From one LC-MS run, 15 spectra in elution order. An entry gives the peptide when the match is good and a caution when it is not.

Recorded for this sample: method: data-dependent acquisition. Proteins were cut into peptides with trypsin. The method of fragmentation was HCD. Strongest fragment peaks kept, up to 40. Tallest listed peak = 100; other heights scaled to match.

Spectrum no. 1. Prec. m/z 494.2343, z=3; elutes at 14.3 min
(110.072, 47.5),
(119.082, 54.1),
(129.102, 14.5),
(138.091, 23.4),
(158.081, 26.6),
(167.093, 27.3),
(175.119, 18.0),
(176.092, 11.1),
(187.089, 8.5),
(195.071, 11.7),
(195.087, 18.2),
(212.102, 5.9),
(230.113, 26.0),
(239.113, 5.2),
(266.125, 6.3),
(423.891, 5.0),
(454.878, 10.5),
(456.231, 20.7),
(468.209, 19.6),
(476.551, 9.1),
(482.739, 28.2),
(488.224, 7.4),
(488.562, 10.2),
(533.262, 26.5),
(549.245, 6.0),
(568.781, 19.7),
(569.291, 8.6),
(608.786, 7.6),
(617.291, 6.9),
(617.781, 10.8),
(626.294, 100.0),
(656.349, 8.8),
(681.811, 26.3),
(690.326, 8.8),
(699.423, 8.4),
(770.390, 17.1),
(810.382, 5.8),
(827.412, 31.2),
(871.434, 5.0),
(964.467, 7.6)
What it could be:
#1 TQDATHGNSLSH[+57.0215]R (0.75)
Peak assignments: 110.072 = imm. H, 167.093 = int. HG-CO, 175.119 = y1, 195.087 = int. HG, 212.102 = b2-H2O, 230.113 = b2, 239.113 = int. TH, 456.231 = y3, 482.739 = y8²⁺, 488.562 = p-NH3³⁺, 533.262 = y9²⁺, 568.781 = y10²⁺, 617.291 = y11-H2O²⁺, 617.781 = y11-NH3²⁺, 626.294 = y11²⁺, 656.349 = y5, 681.811 = y12-NH3²⁺, 690.326 = y12²⁺, 770.390 = y6, 810.382 = y7-NH3, 827.412 = y7, 964.467 = y8

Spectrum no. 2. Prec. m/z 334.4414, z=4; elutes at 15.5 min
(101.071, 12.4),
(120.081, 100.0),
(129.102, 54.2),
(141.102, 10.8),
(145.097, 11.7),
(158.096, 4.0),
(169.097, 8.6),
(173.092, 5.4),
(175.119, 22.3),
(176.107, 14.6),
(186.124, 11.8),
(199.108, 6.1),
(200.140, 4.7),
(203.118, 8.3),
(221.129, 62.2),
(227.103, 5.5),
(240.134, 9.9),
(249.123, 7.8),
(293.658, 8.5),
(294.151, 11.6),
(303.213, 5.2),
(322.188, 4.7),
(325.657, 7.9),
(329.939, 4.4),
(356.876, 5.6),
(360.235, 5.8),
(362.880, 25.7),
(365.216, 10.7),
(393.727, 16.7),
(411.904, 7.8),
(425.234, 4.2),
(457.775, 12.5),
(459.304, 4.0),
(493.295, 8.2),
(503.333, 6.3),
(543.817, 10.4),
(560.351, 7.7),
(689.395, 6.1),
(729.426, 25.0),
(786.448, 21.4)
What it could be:
#1 TFTAKPETVK[+57.0215]R (0.70)
Peak assignments: 120.081 = imm. F, 145.097 = int. TA-CO, 173.092 = int. TA, 175.119 = y1, 199.108 = int. PE-CO, 200.140 = int. AK, 221.129 = a2, 227.103 = int. PE, 249.123 = b2, 329.939 = p-H2O⁴⁺, 360.235 = y2, 362.880 = y9³⁺, 393.727 = y6²⁺, 411.904 = y10³⁺, 457.775 = y7²⁺, 459.304 = y3, 493.295 = y8²⁺, 543.817 = y9²⁺, 560.351 = y4, 689.395 = y5, 786.448 = y6

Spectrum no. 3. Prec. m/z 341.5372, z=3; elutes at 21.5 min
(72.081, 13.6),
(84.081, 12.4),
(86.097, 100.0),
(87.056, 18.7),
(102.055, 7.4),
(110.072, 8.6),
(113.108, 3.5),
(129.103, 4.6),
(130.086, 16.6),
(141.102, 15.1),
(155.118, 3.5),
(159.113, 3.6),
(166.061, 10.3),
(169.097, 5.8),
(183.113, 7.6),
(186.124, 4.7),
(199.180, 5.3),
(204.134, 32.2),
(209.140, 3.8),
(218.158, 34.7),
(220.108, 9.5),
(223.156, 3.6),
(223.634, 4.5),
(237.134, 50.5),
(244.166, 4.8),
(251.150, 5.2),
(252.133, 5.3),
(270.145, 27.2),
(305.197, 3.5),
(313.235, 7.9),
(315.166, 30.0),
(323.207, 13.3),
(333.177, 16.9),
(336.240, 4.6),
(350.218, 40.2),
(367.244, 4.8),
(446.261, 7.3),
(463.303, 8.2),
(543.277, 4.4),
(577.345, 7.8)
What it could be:
#1 VHIINLEK[+57.0215] (0.35)
#2 VHIINLE[+57.0215]K (0.35)
Positional isomers that this scan does not fully resolve.
Peak assignments for the leading candidate: 72.081 = imm. V, 86.097 = imm. L/I, 87.056 = imm. N, 102.055 = imm. E, 110.072 = imm. H, 186.124 = y1-H2O, 204.134 = y1, 209.140 = a2, 223.156 = int. HI-CO, 223.634 = y3²⁺, 237.134 = b2, 251.150 = int. HI, 315.166 = y2-H2O, 333.177 = y2, 350.218 = b3, 446.261 = y3, 463.303 = b4, 543.277 = y4-NH3, 577.345 = b5

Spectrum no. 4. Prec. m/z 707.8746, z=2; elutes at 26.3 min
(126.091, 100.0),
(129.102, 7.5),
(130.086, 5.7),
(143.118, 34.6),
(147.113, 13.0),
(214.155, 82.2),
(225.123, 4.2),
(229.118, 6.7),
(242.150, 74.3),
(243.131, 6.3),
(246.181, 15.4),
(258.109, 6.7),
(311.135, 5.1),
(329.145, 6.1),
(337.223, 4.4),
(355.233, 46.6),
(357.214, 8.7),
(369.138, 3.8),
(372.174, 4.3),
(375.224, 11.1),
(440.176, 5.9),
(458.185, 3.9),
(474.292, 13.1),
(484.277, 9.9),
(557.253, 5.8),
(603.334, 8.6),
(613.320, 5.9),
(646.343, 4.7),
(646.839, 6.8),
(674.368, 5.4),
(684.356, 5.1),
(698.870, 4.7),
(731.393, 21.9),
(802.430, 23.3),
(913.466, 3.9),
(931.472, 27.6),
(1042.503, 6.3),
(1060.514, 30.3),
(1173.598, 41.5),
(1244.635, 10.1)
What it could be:
#1 K[+42.0106]ALEEAGAEVEVK (0.85)
Monoisotopic mass: 1413.7351 Da
Error: -0.3 ppm
Explained intensity: 95%
Peak assignments: 126.091 = imm. K(ac)-NH3, 129.102 = y1-H2O, 130.086 = y1-NH3, 143.118 = a1, 147.113 = y1, 214.155 = a2, 225.123 = b2-NH3, 229.118 = int. EV, 242.150 = b2, 243.131 = int. LE, 246.181 = y2, 258.109 = int. EAG, 329.145 = int. EAGA, 337.223 = b3-H2O, 355.233 = b3, 357.214 = y3-H2O, 372.174 = int. LEE, 375.224 = y3, 474.292 = y4, 484.277 = b4, 603.334 = y5, 613.320 = b5, 674.368 = y6, 684.356 = b6, 698.870 = p-H2O²⁺, 731.393 = y7, 802.430 = y8, 913.466 = y9-H2O, 931.472 = y9, 1042.503 = y10-H2O, 1060.514 = y10, 1173.598 = y11, 1244.635 = y12

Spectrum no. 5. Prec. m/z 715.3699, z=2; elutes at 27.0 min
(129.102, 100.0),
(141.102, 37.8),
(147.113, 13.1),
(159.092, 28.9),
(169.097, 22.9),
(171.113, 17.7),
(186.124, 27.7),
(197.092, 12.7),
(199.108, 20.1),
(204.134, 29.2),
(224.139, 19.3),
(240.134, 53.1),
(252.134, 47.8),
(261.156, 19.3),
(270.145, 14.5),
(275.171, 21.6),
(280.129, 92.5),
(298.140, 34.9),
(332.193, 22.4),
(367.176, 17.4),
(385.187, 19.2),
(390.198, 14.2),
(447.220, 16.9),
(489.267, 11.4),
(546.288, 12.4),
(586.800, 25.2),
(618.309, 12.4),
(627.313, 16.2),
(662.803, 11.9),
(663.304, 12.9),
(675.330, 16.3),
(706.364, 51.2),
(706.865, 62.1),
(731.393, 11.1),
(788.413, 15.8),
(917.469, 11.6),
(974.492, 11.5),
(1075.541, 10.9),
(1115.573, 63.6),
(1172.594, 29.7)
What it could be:
#1 EKPTWLE[+57.0215]VDAGK (0.35)
#2 EKPTWLEVD[+57.0215]AGK (0.35)
Positional isomers that this scan does not fully resolve.
Peak assignments for the leading candidate: 129.102 = y1-H2O, 147.113 = y1, 159.092 = imm. W, 186.124 = y2-H2O, 204.134 = y2, 240.134 = b2-H2O, 275.171 = y3, 367.176 = int. PTW-H2O, 385.187 = int. PTW, 390.198 = y4, 489.267 = y5, 586.800 = y10²⁺, 675.330 = y6, 706.364 = p-H2O²⁺, 706.865 = p-H2O²⁺ M+1, 788.413 = y7, 974.492 = y8, 1075.541 = y9, 1172.594 = y10

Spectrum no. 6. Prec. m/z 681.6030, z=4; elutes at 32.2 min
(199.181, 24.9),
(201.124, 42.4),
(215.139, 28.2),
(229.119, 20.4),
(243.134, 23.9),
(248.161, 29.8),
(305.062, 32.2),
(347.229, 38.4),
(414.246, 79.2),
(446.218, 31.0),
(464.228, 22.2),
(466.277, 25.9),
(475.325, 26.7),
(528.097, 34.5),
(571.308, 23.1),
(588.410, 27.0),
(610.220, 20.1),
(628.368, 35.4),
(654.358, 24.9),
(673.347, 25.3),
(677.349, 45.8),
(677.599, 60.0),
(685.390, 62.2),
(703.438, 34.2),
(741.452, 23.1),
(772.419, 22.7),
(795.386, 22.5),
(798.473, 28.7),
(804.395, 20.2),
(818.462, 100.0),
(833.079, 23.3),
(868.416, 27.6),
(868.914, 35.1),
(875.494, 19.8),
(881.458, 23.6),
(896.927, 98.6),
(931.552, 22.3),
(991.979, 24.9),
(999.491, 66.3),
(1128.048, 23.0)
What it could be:
#1 KVLESAIANAEH[+57.0215]NDGADIDDLKVTK (0.15)
#2 [+57.0215]-KVLESAIANAEHNDGADIDDLKVTK (0.05)
#3 KVLESAIANAE[+57.0215]HNDGADIDDLKVTK (0.05)
#4 KVLESAIANAEHNDGAD[+57.0215]IDDLKVTK (0.05)
Positional isomers that this scan does not fully resolve.
Peak assignments for the leading candidate: 248.161 = y2, 347.229 = y3, 466.277 = y8²⁺, 475.325 = y4, 588.410 = y5, 628.368 = b6, 677.349 = p-NH3⁴⁺, 677.599 = p-NH3⁴⁺ M+1, 703.438 = y6, 741.452 = b7, 795.386 = b15-NH3²⁺, 818.462 = y7, 896.927 = b17²⁺, 931.552 = y8, 991.979 = y18²⁺

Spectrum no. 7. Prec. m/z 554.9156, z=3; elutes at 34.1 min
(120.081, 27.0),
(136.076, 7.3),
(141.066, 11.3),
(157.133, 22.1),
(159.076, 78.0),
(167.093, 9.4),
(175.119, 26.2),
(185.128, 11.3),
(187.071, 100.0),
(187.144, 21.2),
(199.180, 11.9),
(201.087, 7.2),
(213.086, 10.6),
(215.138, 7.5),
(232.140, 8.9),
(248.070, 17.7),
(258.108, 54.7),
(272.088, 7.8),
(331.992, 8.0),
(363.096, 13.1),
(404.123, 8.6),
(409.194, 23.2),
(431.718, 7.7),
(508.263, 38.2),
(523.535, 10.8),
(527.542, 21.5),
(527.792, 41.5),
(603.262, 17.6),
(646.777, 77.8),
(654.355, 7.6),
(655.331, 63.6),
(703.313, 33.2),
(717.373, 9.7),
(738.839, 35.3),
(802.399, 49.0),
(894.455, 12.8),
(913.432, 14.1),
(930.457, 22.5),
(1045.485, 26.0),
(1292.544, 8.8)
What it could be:
#1 DAALSC[+57.0215]DQFFVN[-17.0265]HR (0.75)
Peak assignments: 120.081 = imm. F, 157.133 = int. AL-CO, 159.076 = a2, 175.119 = y1, 185.128 = int. AL, 187.071 = b2, 248.070 = int. SC[+57.0215], 258.108 = b3, 363.096 = int. SC[+57.0215]D, 404.123 = int. C[+57.0215]DQ, 409.194 = y3, 508.263 = y4, 603.262 = y9²⁺, 646.777 = y10²⁺, 655.331 = y5, 703.313 = y11²⁺, 738.839 = y12²⁺, 802.399 = y6, 913.432 = y7-NH3, 930.457 = y7, 1045.485 = y8, 1292.544 = y10

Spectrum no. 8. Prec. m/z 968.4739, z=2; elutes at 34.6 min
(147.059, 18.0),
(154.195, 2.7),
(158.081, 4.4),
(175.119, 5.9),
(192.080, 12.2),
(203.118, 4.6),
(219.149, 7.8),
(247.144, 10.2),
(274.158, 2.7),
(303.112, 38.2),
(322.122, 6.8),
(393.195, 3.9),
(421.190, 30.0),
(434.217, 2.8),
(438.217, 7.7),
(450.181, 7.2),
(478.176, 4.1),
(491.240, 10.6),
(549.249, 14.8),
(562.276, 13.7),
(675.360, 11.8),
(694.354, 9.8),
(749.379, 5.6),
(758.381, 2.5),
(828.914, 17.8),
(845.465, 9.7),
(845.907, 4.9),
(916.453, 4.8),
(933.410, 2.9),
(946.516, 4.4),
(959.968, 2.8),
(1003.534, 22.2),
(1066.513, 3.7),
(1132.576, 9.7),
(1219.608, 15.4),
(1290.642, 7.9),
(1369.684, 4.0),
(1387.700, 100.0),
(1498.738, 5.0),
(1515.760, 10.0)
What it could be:
#1 [+43.0058]-VFMQPASEGTGIIAGGAMR (0.65)
Peak assignments: 175.119 = y1, 393.195 = a3, 421.190 = b3, 434.217 = y4, 491.240 = y5, 549.249 = b4, 562.276 = y6, 675.360 = y7, 694.354 = y15²⁺, 749.379 = y16-H2O²⁺, 758.381 = y16²⁺, 845.465 = y9, 933.410 = b8, 946.516 = y10, 959.968 = p-NH3²⁺, 1003.534 = y11, 1132.576 = y12, 1219.608 = y13, 1290.642 = y14, 1369.684 = y15-H2O, 1387.700 = y15, 1498.738 = y16-NH3, 1515.760 = y16

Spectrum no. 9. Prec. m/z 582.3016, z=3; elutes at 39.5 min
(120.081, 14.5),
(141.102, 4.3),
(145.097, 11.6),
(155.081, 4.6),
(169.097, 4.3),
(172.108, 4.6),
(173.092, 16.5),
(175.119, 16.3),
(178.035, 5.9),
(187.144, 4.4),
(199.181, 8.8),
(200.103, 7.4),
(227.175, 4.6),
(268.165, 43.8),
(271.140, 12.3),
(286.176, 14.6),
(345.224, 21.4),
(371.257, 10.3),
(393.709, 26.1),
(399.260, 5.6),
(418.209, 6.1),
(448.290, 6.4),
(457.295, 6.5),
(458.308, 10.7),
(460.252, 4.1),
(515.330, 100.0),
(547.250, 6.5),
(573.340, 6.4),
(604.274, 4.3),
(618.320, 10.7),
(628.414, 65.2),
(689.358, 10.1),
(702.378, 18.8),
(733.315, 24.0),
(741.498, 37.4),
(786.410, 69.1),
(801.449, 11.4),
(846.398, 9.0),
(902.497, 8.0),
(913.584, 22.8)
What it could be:
#1 [+57.0215]-AAAFEGELIPASQIDR (0.70)
Peak assignments: 120.081 = imm. F, 172.108 = a2, 175.119 = y1, 200.103 = b2, 271.140 = b3, 393.709 = y7²⁺, 418.209 = b4, 547.250 = b5, 604.274 = b6, 618.320 = y5, 689.358 = y6, 733.315 = b7, 786.410 = y7, 846.398 = b8

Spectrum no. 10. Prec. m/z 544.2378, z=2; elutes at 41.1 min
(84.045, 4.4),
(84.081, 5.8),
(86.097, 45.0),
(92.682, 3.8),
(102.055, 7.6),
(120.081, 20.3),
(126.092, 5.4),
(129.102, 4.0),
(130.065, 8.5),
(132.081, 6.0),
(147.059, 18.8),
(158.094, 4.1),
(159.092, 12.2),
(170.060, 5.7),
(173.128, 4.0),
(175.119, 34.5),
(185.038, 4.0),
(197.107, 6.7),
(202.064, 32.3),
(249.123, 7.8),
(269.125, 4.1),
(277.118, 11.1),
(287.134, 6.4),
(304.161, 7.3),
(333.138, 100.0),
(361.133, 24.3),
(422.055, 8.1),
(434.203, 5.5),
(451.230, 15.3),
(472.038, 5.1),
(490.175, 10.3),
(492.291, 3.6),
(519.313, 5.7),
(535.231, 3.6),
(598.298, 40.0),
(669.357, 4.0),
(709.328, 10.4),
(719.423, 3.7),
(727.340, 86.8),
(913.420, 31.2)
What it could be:
#1 [+43.0058]-MWEFFER (0.85)
Monoisotopic mass: 1086.4593 Da
Error: +1.6 ppm
Explained intensity: 74%
Peak assignments: 84.045 = imm. E-H2O, 102.055 = imm. E, 120.081 = imm. F, 147.059 = a1, 158.094 = y1-NH3, 159.092 = imm. W, 175.119 = y1, 249.123 = int. EF-CO, 277.118 = int. EF, 287.134 = y2-NH3, 304.161 = y2, 333.138 = a2, 361.133 = b2, 434.203 = y3-NH3, 451.230 = y3, 490.175 = b3, 535.231 = p-H2O²⁺, 598.298 = y4, 709.328 = y5-H2O, 727.340 = y5, 913.420 = y6

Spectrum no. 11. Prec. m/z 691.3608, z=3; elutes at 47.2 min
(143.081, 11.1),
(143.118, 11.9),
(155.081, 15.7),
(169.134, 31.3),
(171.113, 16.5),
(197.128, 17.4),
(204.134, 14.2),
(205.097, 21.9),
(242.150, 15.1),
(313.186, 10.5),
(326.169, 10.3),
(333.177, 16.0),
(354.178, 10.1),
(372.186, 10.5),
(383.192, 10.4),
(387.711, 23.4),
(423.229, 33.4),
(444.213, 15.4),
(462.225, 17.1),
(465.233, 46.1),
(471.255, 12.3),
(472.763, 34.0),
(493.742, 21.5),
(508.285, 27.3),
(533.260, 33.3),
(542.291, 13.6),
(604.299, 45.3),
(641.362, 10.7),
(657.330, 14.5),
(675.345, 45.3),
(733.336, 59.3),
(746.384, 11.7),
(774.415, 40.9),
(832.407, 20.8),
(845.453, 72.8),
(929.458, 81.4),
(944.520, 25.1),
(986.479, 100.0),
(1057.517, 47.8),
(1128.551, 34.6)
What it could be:
#1 FGVSAAAAVAVAAGPVEAAEEK[+57.0215] (0.55)
#2 FGVSAAAAVAVAAGPVEAAEE[+57.0215]K (0.20)
Positional isomers that this scan does not fully resolve.
Peak assignments for the leading candidate: 143.081 = int. AA, 143.118 = int. AV-CO, 155.081 = int. GP, 169.134 = int. PV-CO, 171.113 = int. AV, 197.128 = int. PV, 204.134 = y1, 205.097 = b2, 242.150 = int. AAV, 313.186 = int. AAAV, 326.169 = int. PVE, 333.177 = y2, 383.192 = int. GPVE, 444.213 = y3-H2O, 462.225 = y3, 465.233 = y8²⁺, 493.742 = y9²⁺, 533.260 = y4, 657.330 = b8-H2O, 675.345 = b8, 733.336 = y6, 774.415 = b9, 832.407 = y7, 845.453 = b10, 929.458 = y8, 944.520 = b11, 986.479 = y9, 1057.517 = y10, 1128.551 = y11

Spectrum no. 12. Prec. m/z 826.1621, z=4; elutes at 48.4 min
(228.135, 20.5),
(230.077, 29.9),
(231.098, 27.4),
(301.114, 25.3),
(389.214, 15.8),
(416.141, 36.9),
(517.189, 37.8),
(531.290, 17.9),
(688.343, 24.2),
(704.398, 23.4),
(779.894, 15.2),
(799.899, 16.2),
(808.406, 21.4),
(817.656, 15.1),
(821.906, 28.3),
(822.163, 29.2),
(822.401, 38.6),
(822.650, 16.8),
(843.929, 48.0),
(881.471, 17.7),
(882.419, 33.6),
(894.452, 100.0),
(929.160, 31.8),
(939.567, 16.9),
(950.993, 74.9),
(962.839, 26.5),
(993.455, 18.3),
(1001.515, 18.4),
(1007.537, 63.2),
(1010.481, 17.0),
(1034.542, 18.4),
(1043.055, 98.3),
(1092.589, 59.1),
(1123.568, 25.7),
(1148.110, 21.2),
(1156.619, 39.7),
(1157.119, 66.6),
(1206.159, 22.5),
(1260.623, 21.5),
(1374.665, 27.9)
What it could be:
#1 DANDTGSTEVQVALLTAQINHLQGHFAEH[+57.0215]K (0.50)
#2 DANDTGSTEVQVALLTAQINHLQGHFAE[+57.0215]HK (0.20)
Positional isomers that this scan does not fully resolve.
Peak assignments for the leading candidate: 228.135 = int. VQ, 230.077 = int. ND, 231.098 = int. TE, 301.114 = b3, 416.141 = b4, 517.189 = b5, 688.343 = y5, 799.899 = y13-NH3²⁺, 808.406 = y13²⁺, 821.906 = p-NH3⁴⁺, 822.163 = p-NH3⁴⁺ M+1, 843.929 = y14²⁺, 882.419 = y7, 894.452 = y15²⁺, 929.160 = y25³⁺, 950.993 = y16²⁺, 962.839 = y26³⁺, 993.455 = y8-NH3, 1007.537 = y17²⁺, 1010.481 = y8, 1034.542 = y18-NH3²⁺, 1043.055 = y18²⁺, 1092.589 = y19²⁺, 1123.568 = y9, 1148.110 = y20-NH3²⁺, 1156.619 = y20²⁺, 1157.119 = y20²⁺ M+1, 1206.159 = y21²⁺, 1260.623 = y10, 1374.665 = y11

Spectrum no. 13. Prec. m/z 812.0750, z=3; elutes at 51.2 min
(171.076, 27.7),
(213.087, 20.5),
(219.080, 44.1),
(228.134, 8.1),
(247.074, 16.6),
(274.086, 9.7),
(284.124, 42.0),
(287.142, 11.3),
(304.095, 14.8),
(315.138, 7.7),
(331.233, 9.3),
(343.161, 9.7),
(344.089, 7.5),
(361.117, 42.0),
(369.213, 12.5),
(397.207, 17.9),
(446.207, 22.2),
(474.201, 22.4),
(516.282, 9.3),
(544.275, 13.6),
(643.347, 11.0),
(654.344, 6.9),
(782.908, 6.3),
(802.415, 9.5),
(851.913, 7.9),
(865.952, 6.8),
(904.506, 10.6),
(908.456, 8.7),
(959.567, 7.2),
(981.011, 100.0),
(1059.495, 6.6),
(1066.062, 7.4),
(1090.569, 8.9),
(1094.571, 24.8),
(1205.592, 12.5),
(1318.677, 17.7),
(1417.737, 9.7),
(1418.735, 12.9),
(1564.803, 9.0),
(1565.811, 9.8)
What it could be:
#1 DMGGLPDALFVIDADH[+57.0215]EHIAIK (0.30)
#2 DMGGLPDALFVIDADHEH[+57.0215]IAIK (0.30)
#3 DMGGLPDALFVIDADHE[+57.0215]HIAIK (0.10)
Positional isomers that this scan does not fully resolve.
Peak assignments for the leading candidate: 213.087 = int. PD, 219.080 = a2, 228.134 = int. GGL, 247.074 = b2, 284.124 = int. PDA, 304.095 = b3, 331.233 = y3, 361.117 = b4, 397.207 = int. LPDA, 446.207 = a5, 474.201 = b5, 544.275 = int. PDALF, 643.347 = int. PDALFV, 782.908 = y13²⁺, 865.952 = y15-H2O²⁺, 904.506 = y7, 981.011 = y17²⁺, 1066.062 = y19²⁺, 1090.569 = y9, 1094.571 = y20²⁺, 1205.592 = y10, 1318.677 = y11, 1417.737 = y12, 1418.735 = y12 M+1, 1564.803 = y13, 1565.811 = y13 M+1

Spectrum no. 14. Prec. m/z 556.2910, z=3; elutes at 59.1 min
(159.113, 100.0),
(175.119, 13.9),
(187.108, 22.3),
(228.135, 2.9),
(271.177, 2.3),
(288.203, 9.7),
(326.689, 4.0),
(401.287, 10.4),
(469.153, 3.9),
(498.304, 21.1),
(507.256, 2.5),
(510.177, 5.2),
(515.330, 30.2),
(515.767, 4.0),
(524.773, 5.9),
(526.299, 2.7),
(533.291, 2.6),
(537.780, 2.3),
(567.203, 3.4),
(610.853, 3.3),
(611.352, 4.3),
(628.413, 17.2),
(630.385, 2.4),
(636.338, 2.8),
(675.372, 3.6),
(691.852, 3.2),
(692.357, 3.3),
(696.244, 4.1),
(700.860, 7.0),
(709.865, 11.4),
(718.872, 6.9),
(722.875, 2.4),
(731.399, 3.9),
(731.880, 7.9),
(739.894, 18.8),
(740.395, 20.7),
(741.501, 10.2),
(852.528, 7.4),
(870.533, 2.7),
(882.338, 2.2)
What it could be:
#1 SVEELNTELLNLLR with an aluminium ion in place of three protons (+23.958 Da); the site is not settled (0.90)
Peak assignments: 159.113 = a2, 175.119 = y1, 187.108 = b2, 228.135 = int. LN, 271.177 = y2-NH3, 288.203 = y2, 401.287 = y3, 469.153 = b4, 498.304 = y4-NH3, 510.177 = int. EE[+23.9581]LN, 515.330 = y4, 628.413 = y5, 731.880 = y12-H2O²⁺, 741.501 = y6, 852.528 = y7-H2O, 870.533 = y7

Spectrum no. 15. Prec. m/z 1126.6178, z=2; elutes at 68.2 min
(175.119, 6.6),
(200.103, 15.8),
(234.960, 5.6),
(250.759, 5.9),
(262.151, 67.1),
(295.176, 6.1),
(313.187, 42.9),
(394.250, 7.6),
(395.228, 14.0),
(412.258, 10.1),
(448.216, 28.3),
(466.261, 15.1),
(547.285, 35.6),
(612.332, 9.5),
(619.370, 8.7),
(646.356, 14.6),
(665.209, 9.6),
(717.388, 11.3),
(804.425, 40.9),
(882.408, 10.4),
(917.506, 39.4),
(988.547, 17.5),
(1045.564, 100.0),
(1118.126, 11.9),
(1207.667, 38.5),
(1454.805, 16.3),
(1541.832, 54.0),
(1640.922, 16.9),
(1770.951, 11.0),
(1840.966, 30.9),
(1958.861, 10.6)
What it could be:
#1 QAIVAEVSE[-18.0106]VAKGALSAVVADSR (0.70)
#2 QAIVAEVS[-18.0106]EVAKGALSAVVADSR (0.05)
Positional isomers that this scan does not fully resolve.
Peak assignments for the leading candidate: 175.119 = y1, 200.103 = b2, 262.151 = y2, 295.176 = b3-H2O, 313.187 = b3, 394.250 = b4-H2O, 395.228 = b4-NH3, 412.258 = b4, 448.216 = y4, 466.261 = b5-NH3, 547.285 = y5, 612.332 = b6, 646.356 = y6, 717.388 = y7, 804.425 = y8, 917.506 = y9, 988.547 = y10, 1045.564 = y11, 1207.667 = b12, 1454.805 = y15, 1541.832 = y16, 1840.966 = y19